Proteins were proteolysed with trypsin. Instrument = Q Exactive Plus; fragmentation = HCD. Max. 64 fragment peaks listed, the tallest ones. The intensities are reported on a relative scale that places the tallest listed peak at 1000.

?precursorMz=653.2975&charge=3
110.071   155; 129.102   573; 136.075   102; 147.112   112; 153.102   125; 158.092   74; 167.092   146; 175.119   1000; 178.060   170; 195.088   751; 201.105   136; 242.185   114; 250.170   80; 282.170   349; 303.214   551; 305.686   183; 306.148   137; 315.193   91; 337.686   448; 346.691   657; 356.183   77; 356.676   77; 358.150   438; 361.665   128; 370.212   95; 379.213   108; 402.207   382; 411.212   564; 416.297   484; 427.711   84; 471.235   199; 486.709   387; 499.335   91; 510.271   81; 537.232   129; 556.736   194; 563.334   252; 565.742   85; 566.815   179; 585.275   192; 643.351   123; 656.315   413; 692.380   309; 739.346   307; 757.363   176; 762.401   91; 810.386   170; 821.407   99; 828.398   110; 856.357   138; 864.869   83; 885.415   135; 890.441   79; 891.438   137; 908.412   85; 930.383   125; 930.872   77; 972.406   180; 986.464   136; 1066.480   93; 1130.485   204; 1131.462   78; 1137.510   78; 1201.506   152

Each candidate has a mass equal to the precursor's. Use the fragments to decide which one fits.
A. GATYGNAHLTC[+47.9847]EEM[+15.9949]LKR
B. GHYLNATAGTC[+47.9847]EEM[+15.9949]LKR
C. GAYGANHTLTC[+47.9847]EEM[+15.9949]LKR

Chosen: B (GHYLNATAGTC[+47.9847]EEM[+15.9949]LKR). Matched b and y ions by option: 14 for A, 24 for B and 14 for C.

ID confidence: 90%
Peak annotations:
175.119: y1+
195.088: b2+
346.691: y5++
411.212: y6++
303.214: y2+
416.297: y3+
337.686: y5-H2O++
358.150: b3+
656.315: b6+
486.709: y7++
402.207: y6-H2O++
282.170: y4++
692.380: y5+
739.346: b7-H2O+
563.334: y4+
1130.485: y9+
471.235: b4+
556.736: y9-H2O++
585.275: b5+
972.406: y7+
757.363: b7+
810.386: b8-H2O+
110.071: H immonium
1201.506: y10+
167.092: a2+
986.464: b10+
885.415: b9+
537.232: y8++
242.185: internal LK
828.398: b8+
379.213: y6-CH4SO++
136.075: Y immonium
821.407: y6+
1066.480: y9-CH4SO+
499.335: y4-CH4SO+
565.742: y9++
908.412: y7-CH4SO+
250.170: y4-CH4SO++
158.092: y1-NH3+